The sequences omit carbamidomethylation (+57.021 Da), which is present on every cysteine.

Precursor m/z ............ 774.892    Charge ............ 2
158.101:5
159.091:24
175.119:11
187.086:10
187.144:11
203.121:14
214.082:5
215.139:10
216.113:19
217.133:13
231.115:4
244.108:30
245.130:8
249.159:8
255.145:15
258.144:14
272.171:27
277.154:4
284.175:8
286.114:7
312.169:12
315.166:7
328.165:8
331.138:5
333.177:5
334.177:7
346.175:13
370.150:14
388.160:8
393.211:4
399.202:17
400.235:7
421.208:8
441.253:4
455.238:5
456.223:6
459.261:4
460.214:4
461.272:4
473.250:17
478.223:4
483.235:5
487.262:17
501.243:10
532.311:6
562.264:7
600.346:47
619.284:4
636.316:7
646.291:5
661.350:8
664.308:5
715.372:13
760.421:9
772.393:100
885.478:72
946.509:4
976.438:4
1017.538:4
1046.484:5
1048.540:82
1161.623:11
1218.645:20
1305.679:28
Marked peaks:
175.119 → y1
272.171 → y2
487.262 → y4
600.346 → y5
715.372 → y6
772.393 → y7
885.478 → y8
1048.540 → y9
1161.623 → y10
1218.645 → y11
1305.679 → y12
244.108 → b2
331.138 → b3
388.160 → b4
501.243 → b5
664.308 → b6
255.145 → y2-NH3
370.150 → b4-H2O
483.235 → b5-H2O
646.291 → b6-H2O
216.113 → a2
473.250 → a5
636.316 → a6
249.159 → LY-CO internal
258.144 → SGL internal
277.154 → LY internal
334.177 → GLY internal
421.208 → SGLY internal
159.091 → imm(W)
Best hit: GWSGLYIGDISQPR (almost certain)
Monoisotopic mass: 1547.7732 Da | Bonds covered: 11 of 13 | Organism: Ruegeria pomeroyi | Observed mass: 1547.769 Da

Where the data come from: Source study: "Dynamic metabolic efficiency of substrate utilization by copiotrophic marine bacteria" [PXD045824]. Species in the dataset: Alteromonas macleodii and Ruegeria pomeroyi DSS-3. Proteolysis was carried out with trypsin. The mass spectrometer used for acquisition was Orbitrap Fusion.